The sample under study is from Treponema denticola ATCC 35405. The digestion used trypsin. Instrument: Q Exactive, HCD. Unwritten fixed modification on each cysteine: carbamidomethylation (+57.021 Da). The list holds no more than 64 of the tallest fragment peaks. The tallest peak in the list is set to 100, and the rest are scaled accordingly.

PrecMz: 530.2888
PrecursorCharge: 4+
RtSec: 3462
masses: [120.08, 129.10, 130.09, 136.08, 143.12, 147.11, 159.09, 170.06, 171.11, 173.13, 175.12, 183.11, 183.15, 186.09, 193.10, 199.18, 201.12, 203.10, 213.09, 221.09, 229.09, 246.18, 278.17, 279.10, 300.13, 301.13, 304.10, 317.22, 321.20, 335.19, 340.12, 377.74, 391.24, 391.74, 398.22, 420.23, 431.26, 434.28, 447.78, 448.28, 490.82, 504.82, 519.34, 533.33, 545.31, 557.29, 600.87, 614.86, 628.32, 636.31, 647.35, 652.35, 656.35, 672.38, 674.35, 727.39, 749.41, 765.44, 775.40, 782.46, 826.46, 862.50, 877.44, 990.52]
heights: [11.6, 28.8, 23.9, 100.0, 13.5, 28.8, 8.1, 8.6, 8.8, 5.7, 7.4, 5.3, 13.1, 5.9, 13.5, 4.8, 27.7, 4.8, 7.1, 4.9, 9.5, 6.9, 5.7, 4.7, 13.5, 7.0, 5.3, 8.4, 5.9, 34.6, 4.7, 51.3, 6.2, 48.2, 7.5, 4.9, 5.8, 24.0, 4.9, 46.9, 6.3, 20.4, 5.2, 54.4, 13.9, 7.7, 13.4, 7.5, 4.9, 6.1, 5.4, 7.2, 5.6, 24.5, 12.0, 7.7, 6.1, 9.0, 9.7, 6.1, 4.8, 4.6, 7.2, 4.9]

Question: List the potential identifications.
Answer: RRIENIILGYDTENNAVK (99%)

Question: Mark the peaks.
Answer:
* 136.08 = immonium Y
* 533.33 = b9^2
* 391.74 = b6^2
* 448.28 = b7^2
* 335.19 = b5^2
* 129.10 = y1-H2O
* 147.11 = y1
* 672.38 = b11^2
* 130.09 = y1-NH3
* 504.82 = b8^2
* 545.31 = y5
* 300.13 = int NNA
* 193.10 = int GY-CO
* 143.12 = int LG-CO
* 674.35 = y6
* 775.40 = y7
* 229.09 = int NN
* 765.44 = b6-NH3
* 171.11 = int LG
* 317.22 = y3
* 614.86 = b10^2
* 652.35 = b5-NH3
* 246.18 = y2
* 782.46 = b6
* 186.09 = int NA
* 431.26 = y4
* 278.17 = b4^2
* 221.09 = int GY
* 279.10 = int YD

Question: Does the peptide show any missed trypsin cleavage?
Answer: The peptide has 2, after R1 and R2.

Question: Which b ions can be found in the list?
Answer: b4, b5, b6, b7, b8, b9, b10 and b11.

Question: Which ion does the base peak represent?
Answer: The annotation at m/z 136.08 is immonium Y, which stands for the immonium ion of tyrosine.